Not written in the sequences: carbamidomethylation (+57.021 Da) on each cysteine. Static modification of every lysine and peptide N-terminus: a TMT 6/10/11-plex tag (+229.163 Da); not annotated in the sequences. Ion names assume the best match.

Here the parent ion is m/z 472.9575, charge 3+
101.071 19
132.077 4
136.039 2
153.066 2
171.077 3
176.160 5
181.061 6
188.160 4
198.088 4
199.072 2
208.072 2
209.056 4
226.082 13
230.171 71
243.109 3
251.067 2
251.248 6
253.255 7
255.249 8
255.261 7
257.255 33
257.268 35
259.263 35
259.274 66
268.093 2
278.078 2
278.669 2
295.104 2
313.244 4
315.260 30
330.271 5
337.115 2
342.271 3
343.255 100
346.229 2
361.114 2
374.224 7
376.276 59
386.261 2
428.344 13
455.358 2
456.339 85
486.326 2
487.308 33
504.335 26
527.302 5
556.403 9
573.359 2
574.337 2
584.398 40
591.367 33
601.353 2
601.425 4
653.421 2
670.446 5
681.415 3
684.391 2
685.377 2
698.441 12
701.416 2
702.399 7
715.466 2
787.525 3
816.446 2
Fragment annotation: y1 +K (376.276) | y3 +NT (591.367) | b1 +L (343.255) | b2 +I (456.339) | b3 +Q (584.398) | b4 +N (698.441) | y3-H2O (573.359) | y3-NH3 (574.337) | y4-H2O (701.416) | y4-NH3 (702.399) | y5-NH3 (816.446) | b4-NH3 (681.415) | a1 (315.260) | a2 (428.344) | a3 (556.403) | a4 (670.446) | int. QN (243.109) | imm(Q) (101.071) | intact tag (230.171)
Putative IDs:
- LIQNQNTK - confident
Mods: only the fixed ones; Chemical formula: C56[13C]8H111N15[15N]2O18; Calculated monoisotopic mass: 1415.8502 Da; Error: +0.3 ppm; Share of listed intensity explained: 58%; Bonds covered: 6 of 7; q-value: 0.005; Source protein: Uncharacterized protein (MGAL_10B050841, A0A8B6H8N3); Species: Mytilus galloprovincialis; Neutral mass: 1415.851 Da; Residues whose order the peaks leave open: N6-T7

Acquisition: Sample origin: Mytilus galloprovincialis. Experimental condition: material: oocytes; multiplexed conditions: seawater control, DMSO 1.5 M, ethylene glycol 1.5 M, each cryoprotectant with flash freezing or monitored slow freezing; fraction: 6. Protease for the digest: trypsin. Spectrometer: LTQ Orbitrap Elite.